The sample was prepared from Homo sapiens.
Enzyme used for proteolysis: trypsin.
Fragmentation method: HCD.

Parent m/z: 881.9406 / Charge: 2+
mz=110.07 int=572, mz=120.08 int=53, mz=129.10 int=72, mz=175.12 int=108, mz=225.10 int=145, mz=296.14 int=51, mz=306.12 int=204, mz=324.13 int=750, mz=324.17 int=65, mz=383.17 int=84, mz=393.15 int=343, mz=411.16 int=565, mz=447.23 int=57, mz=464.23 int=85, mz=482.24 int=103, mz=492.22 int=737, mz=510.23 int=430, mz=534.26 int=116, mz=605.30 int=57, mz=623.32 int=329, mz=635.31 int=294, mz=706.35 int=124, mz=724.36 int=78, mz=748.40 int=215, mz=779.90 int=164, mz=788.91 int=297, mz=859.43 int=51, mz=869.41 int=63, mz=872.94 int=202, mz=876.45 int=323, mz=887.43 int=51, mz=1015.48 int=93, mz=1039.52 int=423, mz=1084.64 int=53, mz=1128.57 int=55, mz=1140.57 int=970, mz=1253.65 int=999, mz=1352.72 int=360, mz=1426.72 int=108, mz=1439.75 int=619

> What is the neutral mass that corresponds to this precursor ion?
The neutral mass is 1761.867 Da, from (m/z − 1.00728) × 2.

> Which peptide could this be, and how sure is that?
DAHSVITYQITSGNTR, firm

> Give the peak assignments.
175.12 (y(1)+), 447.23 (y(4)+), 534.26 (y(5)+), 635.31 (y(6)+), 748.40 (y(7)+), 876.45 (y(8)+), 1039.52 (y(9)+), 1140.57 (y(10)+), 1253.65 (y(11)+), 1352.72 (y(12)+), 1439.75 (y(13)+), 788.91 (y(14)++), 324.13 (b(3)+), 411.16 (b(4)+), 510.23 (b(5)+), 623.32 (b(6)+), 724.36 (b(7)+), 887.43 (b(8)+), 1015.48 (b(9)+), 1128.57 (b(10)+), 859.43 (y(8)-NH3+), 779.90 (y(14)-H2O++), 306.12 (b(3)-H2O+), 393.15 (b(4)-H2O+), 492.22 (b(5)-H2O+), 605.30 (b(6)-H2O+), 706.35 (b(7)-H2O+), 869.41 (b(8)-H2O+), 296.14 (a(3)+), 383.17 (a(4)+), 482.24 (a(5)+), 872.94 (p-H2O++), 225.10 (int HS), 324.17 (int HSV), 110.07 (immonium H)

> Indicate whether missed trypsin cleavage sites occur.
Missed cleavages: none.